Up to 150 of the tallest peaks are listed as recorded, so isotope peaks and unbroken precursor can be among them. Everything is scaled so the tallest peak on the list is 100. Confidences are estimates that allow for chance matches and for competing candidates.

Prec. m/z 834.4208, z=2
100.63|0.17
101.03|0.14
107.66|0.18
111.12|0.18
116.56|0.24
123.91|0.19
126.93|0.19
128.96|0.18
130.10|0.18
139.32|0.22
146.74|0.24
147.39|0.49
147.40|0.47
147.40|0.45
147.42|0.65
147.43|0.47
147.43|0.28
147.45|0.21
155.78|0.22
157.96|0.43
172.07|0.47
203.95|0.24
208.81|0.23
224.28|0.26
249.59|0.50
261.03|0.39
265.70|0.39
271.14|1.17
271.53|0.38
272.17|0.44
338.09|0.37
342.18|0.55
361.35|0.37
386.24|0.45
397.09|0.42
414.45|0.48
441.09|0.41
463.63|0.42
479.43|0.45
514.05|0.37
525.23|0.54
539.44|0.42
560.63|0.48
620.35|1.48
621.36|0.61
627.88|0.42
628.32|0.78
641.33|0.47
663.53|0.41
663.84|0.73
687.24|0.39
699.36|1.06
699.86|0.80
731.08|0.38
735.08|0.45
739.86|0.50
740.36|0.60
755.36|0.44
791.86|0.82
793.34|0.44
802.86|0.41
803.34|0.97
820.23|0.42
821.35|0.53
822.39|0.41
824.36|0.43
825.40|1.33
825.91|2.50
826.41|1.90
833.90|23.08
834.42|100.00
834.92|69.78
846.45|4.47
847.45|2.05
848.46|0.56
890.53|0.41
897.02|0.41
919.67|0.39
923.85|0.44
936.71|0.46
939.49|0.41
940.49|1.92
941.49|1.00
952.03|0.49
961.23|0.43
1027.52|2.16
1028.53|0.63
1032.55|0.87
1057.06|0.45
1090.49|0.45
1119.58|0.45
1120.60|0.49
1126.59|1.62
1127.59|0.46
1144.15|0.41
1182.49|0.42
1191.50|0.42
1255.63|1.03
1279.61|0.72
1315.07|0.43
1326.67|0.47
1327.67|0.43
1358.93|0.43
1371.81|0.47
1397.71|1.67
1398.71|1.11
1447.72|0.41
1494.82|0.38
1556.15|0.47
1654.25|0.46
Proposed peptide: NGVAAEVSPAKEENPR
Confidence in the match: 0.99
Share of listed intensity explained: 75% | Bonds covered: 8 of 15 | Neutral mass: 1666.827 Da
Peak annotations:
272.17  y2
940.49  y8
1027.52  y9
1126.59  y10
1255.63  y11
628.32  y11++
1326.67  y12
663.84  y12++
1397.71  y13
699.36  y13++
172.07  b2
271.14  b3
342.18  b4
641.33  b7
755.36  y6-NH3
525.23  b6-NH3
825.91  precursor-NH3++
834.42  precursor++
699.86  y13++ M+1
826.41  precursor-NH3++ M+1
834.92  precursor++ M+1
941.49  y8 M+1
1127.59  y10 M+1
1327.67  y12 M+1
1398.71  y13 M+1

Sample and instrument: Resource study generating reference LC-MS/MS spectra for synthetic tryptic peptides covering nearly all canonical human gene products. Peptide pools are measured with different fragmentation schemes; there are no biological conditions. Sample conditions: run type: standard. Fragment ions were generated by HCD. Sample: chemically synthesised peptides.